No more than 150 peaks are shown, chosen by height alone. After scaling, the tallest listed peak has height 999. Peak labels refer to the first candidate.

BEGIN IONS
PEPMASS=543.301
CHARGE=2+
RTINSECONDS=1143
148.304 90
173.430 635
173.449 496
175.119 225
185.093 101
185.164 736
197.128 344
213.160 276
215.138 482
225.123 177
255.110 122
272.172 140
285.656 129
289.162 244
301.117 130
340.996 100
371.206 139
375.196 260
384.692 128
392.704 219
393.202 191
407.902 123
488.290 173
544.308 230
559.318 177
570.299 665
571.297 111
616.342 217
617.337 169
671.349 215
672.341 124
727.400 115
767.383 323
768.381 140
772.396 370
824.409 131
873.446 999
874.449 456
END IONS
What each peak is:
ion	m/z
y1	175.119
internal PS	185.093
a2	185.164
internal IT-H2O	197.128
b2	213.160
internal IT	215.138
y2	272.172
y5^2	285.656
y5	570.299
y6	671.349
y7	772.396
y8	873.446
y8 13C	874.449
Top hit: VITTTPSNPR, near certain
Mods: none; Elemental formula: C46H80N14O16; Share of listed intensity explained: 51%; Bond coverage: 6 of 9; Organism: Clostridioides difficile; Order not shown by the fragments: V1-I2, P6-N8

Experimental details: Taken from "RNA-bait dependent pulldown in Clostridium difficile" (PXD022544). Source organism: Clostridioides difficile 630. Sample details: strain: 630; material: cell lysate; extract: RNA-bait pull-down eluate (streptavidin beads). Proteolysis was carried out with trypsin. How were the spectra acquired? On Orbitrap Fusion, using HCD.